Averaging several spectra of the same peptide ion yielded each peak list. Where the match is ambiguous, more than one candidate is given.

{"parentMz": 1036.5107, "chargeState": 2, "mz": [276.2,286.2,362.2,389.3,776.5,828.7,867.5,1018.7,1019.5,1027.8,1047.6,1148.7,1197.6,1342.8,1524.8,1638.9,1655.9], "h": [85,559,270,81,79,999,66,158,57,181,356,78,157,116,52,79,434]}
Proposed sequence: TTTIPESHGTPSSEVSVNTK [probable, 90%]
Chemical formula: C86H142N24O35
Intensity explained: 90%
Residues the ladder does not order: T1-I4, P5-S7, P11-S13, E14-V15, S16-V17, N18-K20
Fragment assignments: 828.7 = y16++ | 286.2 = b3-H2O | 1655.9 = y16 | 1047.6 = y10 | 362.2 = y3 | 1027.8 = precursor-H2O++ | 1342.8 = y13 | 276.2 = a3 | 389.3 = a4 | 776.5 = y7 | 1638.9 = y16-NH3 | 1148.7 = y11 | 867.5 = b8 | 1524.8 = b15

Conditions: Species of origin: Zea mays. Fragmentation: HCD. Fragment tolerance: 0.5 m/z.